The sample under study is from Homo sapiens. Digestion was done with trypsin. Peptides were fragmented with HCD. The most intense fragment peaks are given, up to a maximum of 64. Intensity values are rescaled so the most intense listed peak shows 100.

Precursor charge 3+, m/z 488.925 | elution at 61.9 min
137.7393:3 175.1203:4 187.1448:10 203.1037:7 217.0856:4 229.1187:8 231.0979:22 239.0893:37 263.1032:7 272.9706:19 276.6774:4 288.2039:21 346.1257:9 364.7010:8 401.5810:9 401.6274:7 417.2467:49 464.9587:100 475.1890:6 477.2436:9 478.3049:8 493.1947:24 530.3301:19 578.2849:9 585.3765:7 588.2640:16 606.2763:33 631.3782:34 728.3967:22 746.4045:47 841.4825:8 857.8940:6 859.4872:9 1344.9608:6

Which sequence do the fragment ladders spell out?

Precursor m/z = 488.925, charge = 3+, neutral mass = 1463.753 Da.

For the y series, read from the C-terminus and start from water plus a proton (19.018):
y1 175.1203: +156.1025 = R
y2 288.2039: +113.0836 = L/I
y3 417.2467: +129.0428 = E
y4 530.3301: +113.0834 = L/I
y5 631.3782: +101.0481 = T
y6 746.4045: +115.0263 = D
y7 859.4872: +113.0827 = L/I
Final y -> MH+: 605.27 = an unassigned stretch

b series, N-terminal residue first, counted from a proton (1.007):
b2 231.0979: +230.0906 = maybe E + T, or M + V; order not shown
b3 346.1257: +115.0278 = D
b4 493.1947: +147.0690 = F
b5 606.2763: +113.0816 = L/I

Together the steps give (230.0906 Da)DFLLDTLELR, with each open stretch written as its mass. L = Leu or Ile.

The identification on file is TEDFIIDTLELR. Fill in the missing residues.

- TE: calculated 230.090, observed 230.0906
The peptide's calculated mass is 1463.751 Da.

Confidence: confident, 99%
Peak annotations:
175.1203: y1
203.1037: a2
229.1187: ID internal
231.0979: b2
263.1032: DF internal
288.2039: y2
346.1257: b3
364.7010: y6-H2O++
417.2467: y3
493.1947: b4
530.3301: y4
578.2849: a5
588.2640: b5-H2O
606.2763: b5
631.3782: y5
728.3967: y6-H2O
746.4045: y6
841.4825: y7-H2O
859.4872: y7